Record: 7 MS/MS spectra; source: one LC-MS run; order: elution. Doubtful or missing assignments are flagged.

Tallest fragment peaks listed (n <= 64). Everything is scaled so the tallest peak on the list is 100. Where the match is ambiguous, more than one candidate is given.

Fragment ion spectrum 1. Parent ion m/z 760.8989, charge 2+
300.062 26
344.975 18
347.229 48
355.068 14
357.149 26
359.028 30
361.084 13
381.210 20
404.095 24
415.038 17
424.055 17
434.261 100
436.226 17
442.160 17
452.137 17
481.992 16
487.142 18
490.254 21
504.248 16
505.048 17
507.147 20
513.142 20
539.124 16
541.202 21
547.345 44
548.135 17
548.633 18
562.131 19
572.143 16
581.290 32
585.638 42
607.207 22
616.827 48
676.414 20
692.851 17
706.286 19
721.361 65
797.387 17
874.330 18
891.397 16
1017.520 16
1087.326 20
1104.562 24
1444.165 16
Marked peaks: 347.229 y3 +LSK, 434.261 y4 +S, 547.345 y5 +L, 1104.562 y10, 357.149 internal NNQ
First choice: TLTTSNNNQLSLSK
Assignment confidence: 0.85
Modified residues: none; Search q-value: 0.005; Neutral mass: 1519.783 Da; Residues the ladder does not order: T1-T4, S5-Q9, L12-K14

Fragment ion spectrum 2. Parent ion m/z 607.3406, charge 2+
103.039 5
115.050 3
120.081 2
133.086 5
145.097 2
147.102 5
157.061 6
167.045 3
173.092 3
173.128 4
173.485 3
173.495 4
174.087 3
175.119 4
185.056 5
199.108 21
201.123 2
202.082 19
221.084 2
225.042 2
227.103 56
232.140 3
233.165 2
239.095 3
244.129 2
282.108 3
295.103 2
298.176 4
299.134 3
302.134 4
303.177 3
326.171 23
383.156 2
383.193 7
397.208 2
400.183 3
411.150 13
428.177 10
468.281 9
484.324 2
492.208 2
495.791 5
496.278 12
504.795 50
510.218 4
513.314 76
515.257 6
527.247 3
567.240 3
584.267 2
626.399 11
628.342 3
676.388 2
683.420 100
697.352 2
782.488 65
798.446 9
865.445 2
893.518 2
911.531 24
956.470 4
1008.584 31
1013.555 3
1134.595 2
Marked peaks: -
First choice: unknown
Neutral mass: 1212.667 Da

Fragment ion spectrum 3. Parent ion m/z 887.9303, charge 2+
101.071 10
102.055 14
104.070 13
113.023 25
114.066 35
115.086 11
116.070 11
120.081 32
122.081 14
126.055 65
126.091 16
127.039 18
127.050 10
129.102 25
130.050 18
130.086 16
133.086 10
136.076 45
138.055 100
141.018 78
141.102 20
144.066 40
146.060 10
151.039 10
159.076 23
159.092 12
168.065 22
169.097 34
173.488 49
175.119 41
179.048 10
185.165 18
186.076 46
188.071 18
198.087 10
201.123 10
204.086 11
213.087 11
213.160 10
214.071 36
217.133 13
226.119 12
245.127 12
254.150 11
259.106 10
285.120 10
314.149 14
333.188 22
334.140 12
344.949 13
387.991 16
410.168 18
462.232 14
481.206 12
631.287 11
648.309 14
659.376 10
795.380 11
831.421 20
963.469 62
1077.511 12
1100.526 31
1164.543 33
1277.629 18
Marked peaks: 175.119 y1 +R, 333.188 y3 +AS, 462.232 y4 +E, 648.309 y5 +W, 795.380 y6 +F, 963.469 y8 +PA, 1077.511 y9 +N, 1164.543 y10 +S, 1277.629 y11 +L, 159.076 b2 +AS, 245.127 y2-NH3, 631.287 y5-NH3, 198.087 b3-H2O, 410.168 b5-NH3, 481.206 b6-NH3, 259.106 internal SGN, 102.055 immonium E, 120.081 immonium F, 159.092 immonium W
First choice: ASGNPALSNPAFWEASR
Assignment confidence: 0.99
Modified residues: none; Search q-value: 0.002; Neutral mass: 1773.846 Da; Residues the ladder does not order: A1-S2, G3-A6, P10-A11, A15-S16

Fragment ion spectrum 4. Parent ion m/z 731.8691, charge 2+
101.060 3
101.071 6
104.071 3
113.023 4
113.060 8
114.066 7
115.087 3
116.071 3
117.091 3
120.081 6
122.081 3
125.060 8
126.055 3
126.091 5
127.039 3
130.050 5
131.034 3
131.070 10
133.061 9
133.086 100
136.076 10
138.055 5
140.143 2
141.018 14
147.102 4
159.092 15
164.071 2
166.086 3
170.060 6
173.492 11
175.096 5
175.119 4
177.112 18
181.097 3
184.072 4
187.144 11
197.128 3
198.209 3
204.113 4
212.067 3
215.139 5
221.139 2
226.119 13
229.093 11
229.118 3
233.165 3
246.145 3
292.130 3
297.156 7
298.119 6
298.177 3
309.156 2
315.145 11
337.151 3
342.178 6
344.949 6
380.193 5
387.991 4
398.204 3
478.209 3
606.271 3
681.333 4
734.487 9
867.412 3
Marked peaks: 133.061 y1 +N, 246.145 y2 +L, 315.145 b2 +WQ, 478.209 b3 +Y, 606.271 b4 +Q, 229.118 y2-NH3, 298.119 b2-NH3, 101.071 immonium Q, 136.076 immonium Y, 159.092 immonium W
First choice: WQYQPQATLTLN
Assignment confidence: 0.55
Neutral mass: 1461.724 Da

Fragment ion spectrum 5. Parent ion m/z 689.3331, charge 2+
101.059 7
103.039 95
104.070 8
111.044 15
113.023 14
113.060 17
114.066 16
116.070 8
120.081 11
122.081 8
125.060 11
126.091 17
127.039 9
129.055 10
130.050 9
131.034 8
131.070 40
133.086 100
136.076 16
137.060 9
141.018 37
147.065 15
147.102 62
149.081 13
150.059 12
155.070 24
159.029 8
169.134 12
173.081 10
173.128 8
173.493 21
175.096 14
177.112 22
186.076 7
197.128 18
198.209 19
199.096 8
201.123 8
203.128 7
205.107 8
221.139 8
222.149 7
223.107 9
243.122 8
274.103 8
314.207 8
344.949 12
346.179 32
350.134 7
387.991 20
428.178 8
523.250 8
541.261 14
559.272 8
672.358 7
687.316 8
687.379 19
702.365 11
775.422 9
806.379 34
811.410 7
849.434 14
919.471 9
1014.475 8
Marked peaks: 150.059 y1 +M, 346.179 y3 +PV, 274.103 b3 +SAD, 559.272 b6 +ATL, 672.358 b7 +L, 428.178 b5-H2O, 541.261 b6-H2O, 1014.475 b11-H2O
First choice: SADATLLSSDAPVM
Assignment confidence: 0.85
Modified residues: none; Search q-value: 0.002; Neutral mass: 1376.652 Da; Residues the ladder does not order: S1-D3, A4-L6, S8-A11, P12-V13

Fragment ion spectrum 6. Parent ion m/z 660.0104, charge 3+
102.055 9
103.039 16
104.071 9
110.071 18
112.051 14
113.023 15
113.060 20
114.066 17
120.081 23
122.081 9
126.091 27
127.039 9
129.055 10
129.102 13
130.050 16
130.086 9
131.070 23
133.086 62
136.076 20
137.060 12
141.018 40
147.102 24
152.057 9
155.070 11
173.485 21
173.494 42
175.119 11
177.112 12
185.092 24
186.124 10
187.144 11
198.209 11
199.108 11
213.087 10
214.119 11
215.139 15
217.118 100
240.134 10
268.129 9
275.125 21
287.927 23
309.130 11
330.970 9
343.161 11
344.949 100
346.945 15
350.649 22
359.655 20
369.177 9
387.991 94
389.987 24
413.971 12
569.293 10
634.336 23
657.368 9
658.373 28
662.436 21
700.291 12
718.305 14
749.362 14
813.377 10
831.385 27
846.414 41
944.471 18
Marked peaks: 217.118 y2 +PT, 275.125 b2 +HH, 309.130 b5 2+ +NNN, 718.305 b6 +T, 359.655 b6 2+, 831.385 b7 +L, 944.471 b8 +I, 102.055 y1-H2O, 199.108 y2-H2O, 700.291 b6-H2O, 350.649 b6-H2O 2+, 813.377 b7-H2O, 110.071 immonium H
First choice: HHNNNTLITTTTIQATPT
Assignment confidence: 0.75
Neutral mass: 1977.009 Da

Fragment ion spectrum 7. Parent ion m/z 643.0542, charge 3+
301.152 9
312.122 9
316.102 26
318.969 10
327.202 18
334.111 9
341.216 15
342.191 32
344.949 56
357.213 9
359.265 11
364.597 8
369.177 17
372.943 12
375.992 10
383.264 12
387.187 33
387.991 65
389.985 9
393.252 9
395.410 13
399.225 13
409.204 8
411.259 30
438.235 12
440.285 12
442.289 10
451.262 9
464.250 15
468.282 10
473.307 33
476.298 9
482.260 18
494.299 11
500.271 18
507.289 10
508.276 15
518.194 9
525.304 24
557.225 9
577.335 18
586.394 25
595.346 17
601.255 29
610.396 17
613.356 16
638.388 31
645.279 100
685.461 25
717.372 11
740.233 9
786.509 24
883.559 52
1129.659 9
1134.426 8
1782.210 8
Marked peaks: 359.265 y3 +LVK, 473.307 y4 +N, 586.394 y5 +I, 685.461 y6 +V, 786.509 y7 +T, 883.559 y8 +P, 442.289 y8 2+, 411.259 b4-H2O, 613.356 b6-H2O, 301.152 internal QAT, 327.202 internal VIN, 341.216 internal INL, 399.225 internal TPTV, 440.285 internal VINL, 525.304 internal PTVIN, 638.388 internal PTVINL
First choice: LITTTTIQATPTVINLVK
Assignment confidence: 0.90
Modified residues: none; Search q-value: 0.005; Neutral mass: 1926.141 Da; Residues the ladder does not order: L1-T10, L16-K18

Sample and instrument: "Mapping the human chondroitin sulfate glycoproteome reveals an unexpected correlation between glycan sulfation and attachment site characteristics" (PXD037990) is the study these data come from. Sample details: organism: Homo sapiens; material: urine; clinical group: healthy; extract: strong anion exchange enriched chondroitin sulfate glycopeptides. Enzyme used for proteolysis: trypsin. Instrument and fragmentation method: Orbitrap Fusion, HCD.